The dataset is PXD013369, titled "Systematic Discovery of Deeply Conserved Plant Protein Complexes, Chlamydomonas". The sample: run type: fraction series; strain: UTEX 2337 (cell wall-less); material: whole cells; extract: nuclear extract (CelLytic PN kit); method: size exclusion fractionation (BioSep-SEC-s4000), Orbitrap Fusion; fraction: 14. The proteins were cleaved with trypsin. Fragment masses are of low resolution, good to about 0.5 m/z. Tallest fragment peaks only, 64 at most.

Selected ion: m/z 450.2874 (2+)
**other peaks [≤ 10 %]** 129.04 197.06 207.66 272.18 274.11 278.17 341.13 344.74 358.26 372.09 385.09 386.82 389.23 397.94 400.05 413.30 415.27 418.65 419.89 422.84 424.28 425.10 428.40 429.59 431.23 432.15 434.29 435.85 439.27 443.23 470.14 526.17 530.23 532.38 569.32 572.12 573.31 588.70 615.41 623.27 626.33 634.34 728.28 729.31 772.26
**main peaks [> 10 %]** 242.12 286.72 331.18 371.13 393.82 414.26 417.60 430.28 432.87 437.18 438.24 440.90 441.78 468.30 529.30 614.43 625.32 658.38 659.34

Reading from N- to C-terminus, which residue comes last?
Arginine (R).

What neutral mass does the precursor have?
First m/z − 1.00728, then × 2: 898.560 Da.

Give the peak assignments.
* 274.11 = y2+ +VR
* 331.18 = y3+ +G
* 430.28 = y4+ +V
* 529.30 = y5+ +V
* 658.38 = y6+ +E
* 393.82 = y7++ +K
* 242.12 = b2+ +LK
* 371.13 = b3+ +E
* 569.32 = b5+ +VV
* 626.33 = b6+ +G
* 440.90 = p-H2O++
* 431.23 = y4+ M+1
* 530.23 = y5+ M+1
* 659.34 = y6+ M+1

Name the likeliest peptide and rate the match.
1) LKEVVGVR: 99%

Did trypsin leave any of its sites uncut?
1; cleavage was missed after K2.

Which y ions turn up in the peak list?
y2, y3, y4, y5, y6 and y7.

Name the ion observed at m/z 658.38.
m/z 658.38 is identified as y6+, representing the last 6 residues (EVVGVR), charge 1+.